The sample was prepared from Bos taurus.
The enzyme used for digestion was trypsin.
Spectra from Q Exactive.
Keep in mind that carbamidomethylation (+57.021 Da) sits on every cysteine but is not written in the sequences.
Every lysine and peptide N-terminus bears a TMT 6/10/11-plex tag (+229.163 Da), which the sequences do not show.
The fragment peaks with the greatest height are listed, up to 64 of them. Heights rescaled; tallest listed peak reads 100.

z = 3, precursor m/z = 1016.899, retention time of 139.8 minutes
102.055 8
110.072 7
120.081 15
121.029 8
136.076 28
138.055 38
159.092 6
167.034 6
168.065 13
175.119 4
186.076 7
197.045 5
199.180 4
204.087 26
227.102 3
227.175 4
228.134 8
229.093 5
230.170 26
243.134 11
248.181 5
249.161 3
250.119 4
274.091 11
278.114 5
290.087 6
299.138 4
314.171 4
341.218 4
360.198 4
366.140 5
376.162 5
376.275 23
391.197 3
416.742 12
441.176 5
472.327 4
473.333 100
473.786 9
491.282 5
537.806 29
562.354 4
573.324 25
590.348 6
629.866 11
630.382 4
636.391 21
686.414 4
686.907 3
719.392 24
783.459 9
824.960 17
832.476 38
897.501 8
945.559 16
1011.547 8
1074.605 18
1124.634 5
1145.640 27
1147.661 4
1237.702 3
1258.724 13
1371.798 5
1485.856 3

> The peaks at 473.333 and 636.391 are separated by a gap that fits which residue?
Observed 163.058, residue mass 163.063, matched to tyrosine (Y).

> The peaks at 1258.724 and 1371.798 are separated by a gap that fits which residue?
Taking the difference yields 113.074, in agreement with leucine or isoleucine (L/I), residue mass 113.084.

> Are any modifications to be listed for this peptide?
Negative.

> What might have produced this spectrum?
FNVELLEALLNYYLLNNFYPK 99%

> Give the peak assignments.
- imm(E), 102.06
- imm(F), 120.08
- imm(Y), 136.08
- internal LL-CO, 199.18
- internal LL, 227.18
- internal LN, 228.13
- internal NN, 229.09
- whole tag, 230.17
- internal EL, 243.13
- internal NY-CO, 250.12
- internal NY, 278.11
- internal LEA, 314.17
- internal LLN, 341.22
- internal NNF, 376.16
- y1+, 376.28
- internal LNY, 391.20
- internal NYY, 441.18
- y2+, 473.33
- b2+, 491.28
- a3+, 562.35
- b3-NH3+, 573.32
- b3+, 590.35
- y3+, 636.39
- b4+, 719.39
- y4+, 783.46
- b5+, 832.48
- y5+, 897.50
- b6+, 945.56
- y6+, 1011.55
- b7+, 1074.61
- y7+, 1124.63
- b8+, 1145.64
- y8+, 1237.70
- b9+, 1258.72
- b10+, 1371.80
- b11+, 1485.86